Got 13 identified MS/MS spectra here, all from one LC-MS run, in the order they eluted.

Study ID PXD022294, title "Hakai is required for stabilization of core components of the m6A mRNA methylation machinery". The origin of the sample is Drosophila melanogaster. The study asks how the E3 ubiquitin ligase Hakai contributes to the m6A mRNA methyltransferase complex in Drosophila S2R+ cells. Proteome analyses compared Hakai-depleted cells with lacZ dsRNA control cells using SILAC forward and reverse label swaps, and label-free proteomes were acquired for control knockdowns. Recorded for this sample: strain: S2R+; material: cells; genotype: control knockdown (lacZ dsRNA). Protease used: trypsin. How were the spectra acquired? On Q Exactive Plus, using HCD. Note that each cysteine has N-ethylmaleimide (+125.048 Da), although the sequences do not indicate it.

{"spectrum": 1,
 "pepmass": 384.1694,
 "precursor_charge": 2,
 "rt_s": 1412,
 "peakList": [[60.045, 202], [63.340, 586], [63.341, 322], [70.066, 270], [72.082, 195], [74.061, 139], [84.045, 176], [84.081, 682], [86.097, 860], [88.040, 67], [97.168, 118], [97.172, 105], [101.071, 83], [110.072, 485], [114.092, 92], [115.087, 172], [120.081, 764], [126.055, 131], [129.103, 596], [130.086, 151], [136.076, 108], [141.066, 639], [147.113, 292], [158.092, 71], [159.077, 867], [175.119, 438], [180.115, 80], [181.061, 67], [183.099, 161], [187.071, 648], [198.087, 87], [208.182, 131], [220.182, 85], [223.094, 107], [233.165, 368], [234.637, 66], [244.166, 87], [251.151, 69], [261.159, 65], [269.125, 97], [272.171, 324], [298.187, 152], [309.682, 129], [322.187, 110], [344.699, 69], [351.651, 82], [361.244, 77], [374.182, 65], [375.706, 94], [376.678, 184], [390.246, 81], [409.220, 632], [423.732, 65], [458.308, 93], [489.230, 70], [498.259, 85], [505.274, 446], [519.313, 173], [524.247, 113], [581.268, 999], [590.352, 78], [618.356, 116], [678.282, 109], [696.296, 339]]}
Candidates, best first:
1) ADGDSFR - 0.99
Modifications: none
Calculated monoisotopic mass: 766.3246 Da
Cleavages seen: 6 of 6
Interpreted peaks: y1 175.119 | y2 322.187 | y3 409.220 | y4 524.247 | y5 581.268 | y6 696.296 | b2 187.071 | y1-NH3 158.092 | y6-H2O 678.282 | a2 159.077 | S immonium 60.045 | D immonium 88.040 | F immonium 120.081

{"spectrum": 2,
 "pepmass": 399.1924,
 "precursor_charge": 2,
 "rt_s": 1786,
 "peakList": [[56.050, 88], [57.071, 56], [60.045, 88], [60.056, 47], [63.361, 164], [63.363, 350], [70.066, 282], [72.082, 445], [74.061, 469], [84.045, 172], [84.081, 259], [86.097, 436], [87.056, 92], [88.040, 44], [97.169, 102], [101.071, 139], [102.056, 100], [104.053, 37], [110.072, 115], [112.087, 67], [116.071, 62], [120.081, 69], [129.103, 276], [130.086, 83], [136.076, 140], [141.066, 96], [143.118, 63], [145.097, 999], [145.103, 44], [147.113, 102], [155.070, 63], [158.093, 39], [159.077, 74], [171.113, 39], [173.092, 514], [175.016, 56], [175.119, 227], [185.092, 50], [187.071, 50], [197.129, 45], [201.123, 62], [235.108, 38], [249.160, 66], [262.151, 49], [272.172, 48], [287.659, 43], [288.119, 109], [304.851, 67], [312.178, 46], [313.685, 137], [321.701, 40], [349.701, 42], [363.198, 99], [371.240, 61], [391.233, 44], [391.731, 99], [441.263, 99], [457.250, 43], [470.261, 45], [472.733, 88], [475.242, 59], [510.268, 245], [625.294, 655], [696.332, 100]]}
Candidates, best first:
1) TADFTSR - 0.99
Modifications: none
Calculated monoisotopic mass: 796.3715 Da
Cleavages seen: 6 of 6
Interpreted peaks: y1 175.119 | y2 262.151 | y3 363.198 | y4 510.268 | y5 625.294 | y6 696.332 | b2 173.092 | b3 288.119 | y1-NH3 158.093 | a1 74.061 | a2 145.097 | S immonium 60.045 | D immonium 88.040 | R-NH3 immonium 112.087 | F immonium 120.081

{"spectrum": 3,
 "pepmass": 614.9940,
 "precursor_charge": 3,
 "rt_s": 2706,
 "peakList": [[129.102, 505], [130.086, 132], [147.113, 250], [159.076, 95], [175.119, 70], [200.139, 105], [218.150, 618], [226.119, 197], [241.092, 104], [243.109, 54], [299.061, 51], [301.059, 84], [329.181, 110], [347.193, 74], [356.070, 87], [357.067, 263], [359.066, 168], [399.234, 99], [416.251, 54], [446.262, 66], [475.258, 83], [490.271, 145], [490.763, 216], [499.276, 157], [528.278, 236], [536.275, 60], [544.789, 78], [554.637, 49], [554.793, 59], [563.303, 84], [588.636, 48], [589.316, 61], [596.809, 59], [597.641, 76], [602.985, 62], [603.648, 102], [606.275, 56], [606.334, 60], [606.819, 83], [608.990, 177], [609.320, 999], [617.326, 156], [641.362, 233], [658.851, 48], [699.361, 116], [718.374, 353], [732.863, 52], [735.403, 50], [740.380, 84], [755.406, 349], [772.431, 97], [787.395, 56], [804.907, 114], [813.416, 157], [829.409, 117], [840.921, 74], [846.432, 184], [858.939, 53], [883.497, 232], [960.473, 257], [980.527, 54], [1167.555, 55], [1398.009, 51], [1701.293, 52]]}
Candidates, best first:
1) RIEELNKNQTGNVEAK - 0.99
Modifications: none
Calculated monoisotopic mass: 1841.9595 Da
Cleavages seen: 13 of 15
Interpreted peaks: y1 147.113 | y2 218.150 | y3 347.193 | y4 446.262 | y6 617.326 | y7 718.374 | y8 846.432 | y9 960.473 | y10++ 544.789 | y14++ 787.395 | b3 399.234 | b4 528.278 | b5 641.362 | b6 755.406 | b7 883.497 | b8++ 499.276 | b9++ 563.303 | b12++ 699.361 | b14++ 813.416 | y1-H2O 129.102 | y1-NH3 130.086 | y2-H2O 200.139 | y3-H2O 329.181 | y8-NH3 829.409 | y10-NH3++ 536.275 | b8-H2O++ 490.271 | b8-NH3++ 490.763 | b9-NH3++ 554.793 | b13-NH3++ 740.380 | b14-NH3++ 804.907 | p-H2O+++ 608.990 | p-NH3+++ 609.320 | internal TG 159.076 | internal NQ 243.109

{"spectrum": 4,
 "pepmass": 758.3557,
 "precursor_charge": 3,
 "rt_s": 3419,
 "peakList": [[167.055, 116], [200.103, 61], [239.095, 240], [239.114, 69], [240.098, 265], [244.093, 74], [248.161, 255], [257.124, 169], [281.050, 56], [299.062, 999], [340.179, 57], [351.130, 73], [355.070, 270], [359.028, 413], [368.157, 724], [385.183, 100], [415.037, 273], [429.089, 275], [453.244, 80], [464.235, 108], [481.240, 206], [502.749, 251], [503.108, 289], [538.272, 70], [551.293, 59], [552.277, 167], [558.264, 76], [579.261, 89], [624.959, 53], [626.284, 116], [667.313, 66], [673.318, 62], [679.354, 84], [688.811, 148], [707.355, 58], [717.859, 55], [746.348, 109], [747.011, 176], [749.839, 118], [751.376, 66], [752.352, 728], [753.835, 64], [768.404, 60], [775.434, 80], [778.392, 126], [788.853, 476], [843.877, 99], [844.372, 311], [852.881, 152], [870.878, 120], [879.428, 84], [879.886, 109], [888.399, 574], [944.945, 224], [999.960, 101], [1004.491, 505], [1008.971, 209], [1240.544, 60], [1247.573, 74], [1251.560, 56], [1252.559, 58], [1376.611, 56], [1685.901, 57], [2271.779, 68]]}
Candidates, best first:
1) QQQLAQAEENEPEAKDSETK - 0.99
Modifications: none
Calculated monoisotopic mass: 2272.0455 Da
Cleavages seen: 14 of 19
Interpreted peaks: y2 248.161 | y4 464.235 | y5 579.261 | y6 707.355 | y7 778.392 | y9 1004.491 | y9++ 502.749 | y11 1247.573 | y12 1376.611 | y12++ 688.811 | y14++ 788.853 | y15++ 852.881 | y16++ 888.399 | y17++ 944.945 | y18++ 1008.971 | b2 257.124 | b3 385.183 | b7 768.404 | y10-H2O++ 558.264 | y15-H2O++ 843.877 | y15-NH3++ 844.372 | y16-NH3++ 879.886 | y18-H2O++ 999.960 | b2-H2O 239.114 | b2-NH3 240.098 | b3-NH3 368.157 | b4-NH3 481.240 | b5-H2O 551.293 | b5-NH3 552.277 | b6-H2O 679.354 | b7-NH3 751.376 | b8-H2O 879.428 | b11-H2O 1251.560 | p-H2O+++ 752.352 | internal AQ 200.103 | internal EN 244.093 | b11-H2O M+1 1252.559

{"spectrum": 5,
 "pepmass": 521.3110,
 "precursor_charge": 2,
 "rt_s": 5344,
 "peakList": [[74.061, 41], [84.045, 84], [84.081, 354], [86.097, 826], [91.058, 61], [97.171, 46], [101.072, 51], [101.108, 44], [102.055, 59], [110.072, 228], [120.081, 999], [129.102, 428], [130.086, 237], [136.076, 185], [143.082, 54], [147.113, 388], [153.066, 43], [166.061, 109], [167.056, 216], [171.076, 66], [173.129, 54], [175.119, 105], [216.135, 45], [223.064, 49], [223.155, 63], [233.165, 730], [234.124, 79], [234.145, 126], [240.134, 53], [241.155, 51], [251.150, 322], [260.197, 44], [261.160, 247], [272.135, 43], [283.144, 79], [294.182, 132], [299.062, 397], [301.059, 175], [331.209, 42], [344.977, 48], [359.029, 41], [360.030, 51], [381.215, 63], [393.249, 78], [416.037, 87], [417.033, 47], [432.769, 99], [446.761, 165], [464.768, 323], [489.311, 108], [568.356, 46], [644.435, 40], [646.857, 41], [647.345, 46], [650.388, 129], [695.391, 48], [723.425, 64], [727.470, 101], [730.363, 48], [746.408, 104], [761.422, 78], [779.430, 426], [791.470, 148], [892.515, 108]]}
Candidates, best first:
1) LHM(+15.99)LLAISK - 0.99
Modifications: oxidation on M3
Calculated monoisotopic mass: 1040.6052 Da
Cleavages seen: 6 of 8
Interpreted peaks: y1 147.113 | y2 234.145 | y6 644.435 | y7 791.470 | y8++ 464.768 | b2 251.150 | b6 695.391 | y1-H2O 129.102 | y1-NH3 130.086 | y2-H2O 216.135 | y7-CH4SO 727.470 | y8-CH4SO++ 432.769 | a2 223.155 | p-CH4SO++ 489.311 | K-NH3 immonium 84.081 | L/I immonium 86.097 | K immonium 101.108 | H immonium 110.072

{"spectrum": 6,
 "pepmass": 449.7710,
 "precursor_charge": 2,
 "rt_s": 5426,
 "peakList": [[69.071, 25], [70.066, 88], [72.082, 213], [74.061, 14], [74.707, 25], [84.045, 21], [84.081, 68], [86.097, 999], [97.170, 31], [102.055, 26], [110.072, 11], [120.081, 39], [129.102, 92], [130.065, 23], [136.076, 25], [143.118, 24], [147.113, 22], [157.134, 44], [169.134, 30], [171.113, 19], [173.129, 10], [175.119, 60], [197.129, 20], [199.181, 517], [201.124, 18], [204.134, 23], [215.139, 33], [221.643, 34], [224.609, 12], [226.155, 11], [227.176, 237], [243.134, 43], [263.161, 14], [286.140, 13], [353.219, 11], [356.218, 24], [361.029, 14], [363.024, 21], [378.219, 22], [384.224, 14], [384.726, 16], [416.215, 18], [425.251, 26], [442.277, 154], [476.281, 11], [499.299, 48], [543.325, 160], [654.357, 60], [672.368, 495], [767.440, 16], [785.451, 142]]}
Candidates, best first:
1) ILETPGLR - 0.99
Modifications: none
Calculated monoisotopic mass: 897.5284 Da
Cleavages seen: 5 of 7
Interpreted peaks: y1 175.119 | y4 442.277 | y4++ 221.643 | y5 543.325 | y6 672.368 | y7 785.451 | b2 227.176 | b3 356.218 | y4-NH3 425.251 | y5-H2O++ 263.161 | y6-H2O 654.357 | y7-H2O 767.440 | y7-H2O++ 384.224 | a2 199.181 | internal GL-CO 143.118 | internal GL 171.113 | internal LE-CO 215.139 | internal LE 243.134 | P immonium 70.066 | T immonium 74.061 | E-H2O immonium 84.045 | L/I immonium 86.097 | E immonium 102.055

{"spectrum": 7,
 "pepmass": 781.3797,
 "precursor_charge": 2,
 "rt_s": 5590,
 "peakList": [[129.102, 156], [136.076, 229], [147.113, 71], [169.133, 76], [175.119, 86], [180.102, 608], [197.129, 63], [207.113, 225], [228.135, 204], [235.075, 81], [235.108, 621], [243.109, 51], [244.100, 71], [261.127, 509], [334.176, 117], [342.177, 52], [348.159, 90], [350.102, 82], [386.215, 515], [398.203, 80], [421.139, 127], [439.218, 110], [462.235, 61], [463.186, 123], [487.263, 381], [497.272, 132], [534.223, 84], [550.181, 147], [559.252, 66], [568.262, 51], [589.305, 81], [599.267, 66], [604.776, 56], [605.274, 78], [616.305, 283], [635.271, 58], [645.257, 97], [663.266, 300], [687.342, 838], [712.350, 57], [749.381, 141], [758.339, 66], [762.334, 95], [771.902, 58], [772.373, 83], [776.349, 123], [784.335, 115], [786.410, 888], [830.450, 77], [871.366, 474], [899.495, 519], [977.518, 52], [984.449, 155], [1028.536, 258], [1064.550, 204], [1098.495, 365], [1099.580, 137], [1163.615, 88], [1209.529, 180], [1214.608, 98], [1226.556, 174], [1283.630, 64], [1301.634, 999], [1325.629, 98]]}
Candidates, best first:
1) IM(+15.99)SDAEIVAETPGGR - 0.99
Modifications: oxidation on M2
Calculated monoisotopic mass: 1560.7454 Da
Cleavages seen: 11 of 14
Interpreted peaks: y1 175.119 | y4 386.215 | y5 487.263 | y6 616.305 | y7 687.342 | y8 786.410 | y9 899.495 | y10 1028.536 | y11 1099.580 | y12 1214.608 | y13 1301.634 | b2 261.127 | b3 348.159 | b4 463.186 | b5 534.223 | b6 663.266 | b7 776.349 | y13-H2O 1283.630 | b2-CH4SO 197.129 | b6-CH4SO 599.267 | b6-H2O 645.257 | b7-CH4SO 712.350 | b7-H2O 758.339 | a6 635.271 | p-CH4SO++ 749.381 | p-H2O++ 772.373 | internal M(+15.99)S 235.075 | internal M(+15.99)SD 350.102 | internal M(+15.99)SDA 421.139

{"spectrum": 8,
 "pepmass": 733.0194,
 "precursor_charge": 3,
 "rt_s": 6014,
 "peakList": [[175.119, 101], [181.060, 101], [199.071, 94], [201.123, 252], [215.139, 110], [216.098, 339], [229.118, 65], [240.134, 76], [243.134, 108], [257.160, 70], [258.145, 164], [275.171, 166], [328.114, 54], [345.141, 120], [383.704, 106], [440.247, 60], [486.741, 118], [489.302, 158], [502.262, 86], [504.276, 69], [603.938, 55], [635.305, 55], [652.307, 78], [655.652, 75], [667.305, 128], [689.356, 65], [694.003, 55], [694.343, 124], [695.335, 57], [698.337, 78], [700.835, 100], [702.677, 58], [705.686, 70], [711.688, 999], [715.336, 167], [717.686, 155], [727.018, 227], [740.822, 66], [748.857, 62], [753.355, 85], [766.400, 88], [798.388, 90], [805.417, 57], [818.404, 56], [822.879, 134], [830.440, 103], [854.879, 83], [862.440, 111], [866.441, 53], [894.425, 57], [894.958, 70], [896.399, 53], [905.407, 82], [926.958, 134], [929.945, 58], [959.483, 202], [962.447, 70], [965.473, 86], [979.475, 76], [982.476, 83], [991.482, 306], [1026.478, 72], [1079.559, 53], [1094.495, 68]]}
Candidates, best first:
1) SQEEKVRDM(+15.99)VDM(+15.99)IDTLQK - 0.99
Modifications: oxidation on M9 and oxidation on M12
Calculated monoisotopic mass: 2196.0402 Da
Cleavages seen: 12 of 17
Interpreted peaks: y2 275.171 | y4 489.302 | y8 979.475 | y12++ 748.857 | y13++ 798.388 | y14++ 862.440 | y15++ 926.958 | y16++ 991.482 | b2 216.098 | b3 345.141 | b8++ 486.741 | b11++ 667.305 | b12++ 740.822 | b14++ 854.879 | b15++ 905.407 | y2-H2O 257.160 | y2-NH3 258.145 | y8-NH3 962.447 | y14-CH4SO++ 830.440 | y15-CH4SO++ 894.958 | y16-CH4SO++ 959.483 | y16-H2O++ 982.476 | b2-NH3 199.071 | b3-NH3 328.114 | b15-H2O++ 896.399 | p-CH4SO+++ 711.688 | p-H2O+++ 727.018

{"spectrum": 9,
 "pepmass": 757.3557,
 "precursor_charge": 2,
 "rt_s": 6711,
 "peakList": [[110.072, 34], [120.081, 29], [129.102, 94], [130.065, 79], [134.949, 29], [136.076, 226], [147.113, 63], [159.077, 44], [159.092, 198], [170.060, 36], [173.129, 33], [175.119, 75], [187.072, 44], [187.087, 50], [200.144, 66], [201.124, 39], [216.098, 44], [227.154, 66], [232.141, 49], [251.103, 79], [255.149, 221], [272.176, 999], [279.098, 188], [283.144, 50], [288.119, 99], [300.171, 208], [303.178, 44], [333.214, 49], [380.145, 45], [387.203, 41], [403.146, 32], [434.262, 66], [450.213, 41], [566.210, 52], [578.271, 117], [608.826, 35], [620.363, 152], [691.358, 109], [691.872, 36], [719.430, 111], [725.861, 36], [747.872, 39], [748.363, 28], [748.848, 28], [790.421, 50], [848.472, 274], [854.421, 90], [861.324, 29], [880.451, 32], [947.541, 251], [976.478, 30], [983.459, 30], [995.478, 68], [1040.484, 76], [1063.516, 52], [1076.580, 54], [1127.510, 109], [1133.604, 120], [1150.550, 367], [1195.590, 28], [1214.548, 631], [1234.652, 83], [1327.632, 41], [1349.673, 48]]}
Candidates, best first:
1) WISSGEYIQM(+15.99)AGR - 0.99
Modifications: oxidation on M10
Calculated monoisotopic mass: 1512.7031 Da
Cleavages seen: 12 of 12
Interpreted peaks: y1 175.119 | y2 232.141 | y3 303.178 | y4 450.213 | y5 578.271 | y6 691.358 | y7 854.421 | y8 983.459 | y9 1040.484 | y10 1127.510 | y11 1214.548 | y12 1327.632 | b2 300.171 | b3 387.203 | y7-CH4SO 790.421 | y10-CH4SO 1063.516 | y11-CH4SO 1150.550 | a2 272.176 | p-NH3++ 748.848 | internal GE-CO 159.077 | internal IS-CO 173.129 | internal GE 187.072 | internal IS 201.124 | Y immonium 136.076 | W immonium 159.092

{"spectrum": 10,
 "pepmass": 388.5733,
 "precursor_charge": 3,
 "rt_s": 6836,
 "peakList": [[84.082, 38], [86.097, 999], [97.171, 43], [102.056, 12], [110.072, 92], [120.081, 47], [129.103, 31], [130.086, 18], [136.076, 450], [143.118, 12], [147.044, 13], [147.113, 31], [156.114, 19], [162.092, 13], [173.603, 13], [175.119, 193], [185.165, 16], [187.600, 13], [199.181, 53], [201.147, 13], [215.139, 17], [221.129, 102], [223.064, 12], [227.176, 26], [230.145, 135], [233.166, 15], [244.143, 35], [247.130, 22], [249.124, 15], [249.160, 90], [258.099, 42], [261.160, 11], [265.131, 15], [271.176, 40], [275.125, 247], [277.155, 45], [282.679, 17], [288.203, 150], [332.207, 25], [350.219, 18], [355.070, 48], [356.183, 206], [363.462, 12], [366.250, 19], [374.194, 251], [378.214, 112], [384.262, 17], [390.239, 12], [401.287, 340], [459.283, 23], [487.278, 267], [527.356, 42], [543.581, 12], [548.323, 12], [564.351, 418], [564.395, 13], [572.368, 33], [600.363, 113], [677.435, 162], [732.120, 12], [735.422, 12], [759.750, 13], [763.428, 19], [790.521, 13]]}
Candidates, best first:
1) HHVLLYLIR - 0.99
Modifications: none
Calculated monoisotopic mass: 1162.6975 Da
Cleavages seen: 7 of 8
Interpreted peaks: y1 175.119 | y2 288.203 | y3 401.287 | y3++ 201.147 | y4 564.351 | y4++ 282.679 | y5 677.435 | y6 790.521 | b2 275.125 | b3 374.194 | b3++ 187.600 | b4 487.278 | b4++ 244.143 | b5 600.363 | b6 763.428 | y2-NH3 271.176 | y3-NH3 384.262 | b3-H2O 356.183 | a2 247.130 | a4 459.283 | a5 572.368 | internal LL-CO 199.181 | internal LL 227.176 | internal LY-CO 249.160 | internal LY 277.155 | internal HVL 350.219 | internal LLY 390.239 | L/I immonium 86.097 | H immonium 110.072 | Y immonium 136.076

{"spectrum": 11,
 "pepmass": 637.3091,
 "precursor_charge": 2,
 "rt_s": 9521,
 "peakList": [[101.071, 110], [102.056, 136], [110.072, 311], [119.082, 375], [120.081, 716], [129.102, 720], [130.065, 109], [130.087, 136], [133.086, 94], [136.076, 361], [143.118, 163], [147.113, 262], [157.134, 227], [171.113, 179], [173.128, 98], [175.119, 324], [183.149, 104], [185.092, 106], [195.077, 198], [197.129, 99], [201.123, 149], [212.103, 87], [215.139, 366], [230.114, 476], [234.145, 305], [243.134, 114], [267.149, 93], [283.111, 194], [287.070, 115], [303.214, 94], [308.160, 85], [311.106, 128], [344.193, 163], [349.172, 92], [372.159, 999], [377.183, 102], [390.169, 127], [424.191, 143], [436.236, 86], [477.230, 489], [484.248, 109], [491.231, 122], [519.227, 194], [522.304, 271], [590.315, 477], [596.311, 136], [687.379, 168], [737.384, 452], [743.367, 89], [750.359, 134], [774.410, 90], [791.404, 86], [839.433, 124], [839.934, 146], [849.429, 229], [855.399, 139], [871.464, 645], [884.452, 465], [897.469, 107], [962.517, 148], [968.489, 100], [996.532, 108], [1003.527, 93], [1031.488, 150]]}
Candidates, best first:
1) ELM(+15.99)FFLGADSK - 0.99
Modifications: oxidation on M3
Calculated monoisotopic mass: 1272.6060 Da
Cleavages seen: 8 of 10
Interpreted peaks: y1 147.113 | y2 234.145 | y3 349.172 | y5 477.230 | y6 590.315 | y7 737.384 | y8 884.452 | y9 1031.488 | b2 243.134 | b3 390.169 | y1-H2O 129.102 | y1-NH3 130.087 | y5-H2O++ 230.114 | b3-H2O 372.159 | b4-H2O 519.227 | a1 102.056 | a2 215.139 | internal LG-CO 143.118 | internal LG 171.113 | F immonium 120.081

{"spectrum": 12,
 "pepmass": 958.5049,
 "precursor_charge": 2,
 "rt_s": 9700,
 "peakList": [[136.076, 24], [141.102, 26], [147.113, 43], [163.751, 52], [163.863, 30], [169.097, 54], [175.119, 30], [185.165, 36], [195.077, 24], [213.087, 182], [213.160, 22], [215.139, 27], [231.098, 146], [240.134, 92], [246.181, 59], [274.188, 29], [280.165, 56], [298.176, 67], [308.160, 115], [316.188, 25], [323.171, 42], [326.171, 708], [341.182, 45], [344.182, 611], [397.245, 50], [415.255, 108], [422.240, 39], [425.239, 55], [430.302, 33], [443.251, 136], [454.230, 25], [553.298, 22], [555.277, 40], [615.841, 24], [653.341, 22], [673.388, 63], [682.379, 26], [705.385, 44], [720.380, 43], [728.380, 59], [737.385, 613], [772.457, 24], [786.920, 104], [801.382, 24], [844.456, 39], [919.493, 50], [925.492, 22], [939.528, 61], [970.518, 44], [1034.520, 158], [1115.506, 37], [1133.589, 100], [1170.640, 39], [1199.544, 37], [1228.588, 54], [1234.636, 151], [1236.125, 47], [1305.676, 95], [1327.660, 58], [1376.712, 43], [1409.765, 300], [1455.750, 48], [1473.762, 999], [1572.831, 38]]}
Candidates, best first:
1) ETIVPAATVDM(+15.99)VNEAIVK - 0.99
Modifications: oxidation on M11
Calculated monoisotopic mass: 1914.9972 Da
Cleavages seen: 14 of 17
Interpreted peaks: y1 147.113 | y2 246.181 | y4 430.302 | y6 673.388 | y7 772.457 | y8 919.493 | y9 1034.520 | y10 1133.589 | y11 1234.636 | y12 1305.676 | y12++ 653.341 | y13 1376.712 | y14 1473.762 | y14++ 737.385 | y15 1572.831 | y15++ 786.920 | b2 231.098 | b3 344.182 | b4 443.251 | b7 682.379 | y9-CH4SO 970.518 | y11-CH4SO 1170.640 | y14-CH4SO 1409.765 | y14-H2O 1455.750 | y14-CH4SO++ 705.385 | y14-H2O++ 728.380 | b2-H2O 213.087 | b3-H2O 326.171 | b4-H2O 425.239 | a3 316.188 | a4 415.255 | internal PA-CO 141.102 | internal PA 169.097 | internal IV-CO 185.165 | internal IV 213.160 | internal TI 215.139 | internal PAA 240.134 | internal PAAT 341.182 | internal PAATVD 555.277

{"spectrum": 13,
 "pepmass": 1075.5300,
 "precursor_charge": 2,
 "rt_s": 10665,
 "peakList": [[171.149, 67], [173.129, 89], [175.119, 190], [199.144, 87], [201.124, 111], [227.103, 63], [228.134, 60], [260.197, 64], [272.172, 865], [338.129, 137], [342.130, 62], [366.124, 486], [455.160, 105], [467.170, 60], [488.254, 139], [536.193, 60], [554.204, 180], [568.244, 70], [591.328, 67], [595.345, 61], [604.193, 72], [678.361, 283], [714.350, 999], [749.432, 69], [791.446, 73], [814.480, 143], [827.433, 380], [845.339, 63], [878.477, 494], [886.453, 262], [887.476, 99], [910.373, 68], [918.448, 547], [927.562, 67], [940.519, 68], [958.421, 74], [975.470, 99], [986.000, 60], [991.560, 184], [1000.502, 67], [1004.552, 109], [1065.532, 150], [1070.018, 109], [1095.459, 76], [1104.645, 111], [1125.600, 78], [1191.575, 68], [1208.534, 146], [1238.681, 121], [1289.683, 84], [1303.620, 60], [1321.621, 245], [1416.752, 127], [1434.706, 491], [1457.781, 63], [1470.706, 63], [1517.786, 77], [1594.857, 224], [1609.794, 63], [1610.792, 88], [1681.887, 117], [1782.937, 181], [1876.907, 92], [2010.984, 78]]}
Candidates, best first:
1) SLNPEDM(+15.99)DQLISISGM(+15.99)VIR - 0.99
Modifications: oxidation on M7 and oxidation on M16
Calculated monoisotopic mass: 2149.0395 Da
Cleavages seen: 10 of 18
Interpreted peaks: y1 175.119 | y5 591.328 | y6 678.361 | y7 791.446 | y8 878.477 | y9 991.560 | y10 1104.645 | y14 1609.794 | y16++ 918.448 | y17++ 975.470 | b2 201.124 | y8-CH4SO 814.480 | y9-CH4SO 927.562 | y16-CH4SO++ 886.453 | a2 173.129 | internal PED 342.130 | internal PEDM(+15.99)D 604.193 | y14 M+1 1610.792